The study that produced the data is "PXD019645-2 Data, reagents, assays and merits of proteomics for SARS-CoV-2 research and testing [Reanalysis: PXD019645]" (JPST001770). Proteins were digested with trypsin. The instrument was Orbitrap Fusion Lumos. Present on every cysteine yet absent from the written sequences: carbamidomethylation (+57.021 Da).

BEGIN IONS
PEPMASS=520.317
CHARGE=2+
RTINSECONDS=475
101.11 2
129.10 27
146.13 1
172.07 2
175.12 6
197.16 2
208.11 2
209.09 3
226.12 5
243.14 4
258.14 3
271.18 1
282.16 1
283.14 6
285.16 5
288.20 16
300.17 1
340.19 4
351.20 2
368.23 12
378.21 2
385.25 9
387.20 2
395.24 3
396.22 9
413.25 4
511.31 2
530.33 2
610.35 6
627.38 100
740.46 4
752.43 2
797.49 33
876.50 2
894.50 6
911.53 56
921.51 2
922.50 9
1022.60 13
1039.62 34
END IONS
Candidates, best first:
1. KNGIPLELR, probability 0.99
Mods: none | Molecular formula: C46H82N14O13 | Theoretical neutral mass: 1038.6186 Da | Explained intensity: 80% | Cleavages seen: 7 of 8 | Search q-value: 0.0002
Assignments:
101.11	a1
172.07	internal NG
175.12	y1
226.12	b2-17
243.14	b2
271.18	y2-17
282.16	b3-18
283.14	b3-17
285.16	internal NGI
288.20	y2
300.17	b3
340.19	internal PLE
385.25	a4
395.24	b4-18
396.22	b4-17
413.25	b4
511.31	parent-18^2
530.33	y4
610.35	y5-17
627.38	y5
740.46	y6
752.43	b7
797.49	y7
894.50	y8-17
911.53	y8
1039.62	parent